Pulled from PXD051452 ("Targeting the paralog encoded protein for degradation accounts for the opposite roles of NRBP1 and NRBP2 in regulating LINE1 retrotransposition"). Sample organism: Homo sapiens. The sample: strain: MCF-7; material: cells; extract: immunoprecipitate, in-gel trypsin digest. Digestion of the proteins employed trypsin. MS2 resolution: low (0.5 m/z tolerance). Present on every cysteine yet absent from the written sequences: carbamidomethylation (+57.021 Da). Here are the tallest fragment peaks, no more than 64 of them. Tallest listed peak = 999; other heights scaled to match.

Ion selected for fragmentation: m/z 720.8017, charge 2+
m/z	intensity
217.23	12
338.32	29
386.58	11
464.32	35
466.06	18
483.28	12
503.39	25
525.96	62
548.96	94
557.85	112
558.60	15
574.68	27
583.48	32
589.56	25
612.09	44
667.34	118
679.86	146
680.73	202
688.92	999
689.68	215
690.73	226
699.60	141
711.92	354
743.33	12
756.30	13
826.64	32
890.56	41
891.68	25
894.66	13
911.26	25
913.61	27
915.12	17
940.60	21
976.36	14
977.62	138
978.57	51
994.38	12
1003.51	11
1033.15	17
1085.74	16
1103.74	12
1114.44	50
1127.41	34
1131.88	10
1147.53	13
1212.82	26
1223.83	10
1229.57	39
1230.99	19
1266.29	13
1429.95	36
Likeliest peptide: [+26.0157]-NADHSM[+15.9949]NYQYR (80%)
Assigned peaks: [(338.32, "y2"), (890.56, "y6"), (977.62, "y7"), (1114.44, "y8"), (557.85, "y8^2"), (1229.57, "y9"), (464.32, "b4"), (548.96, "y8-H2O^2"), (711.92, "parent-H2O^2"), (891.68, "y6 M+1"), (978.57, "y7 M+1")]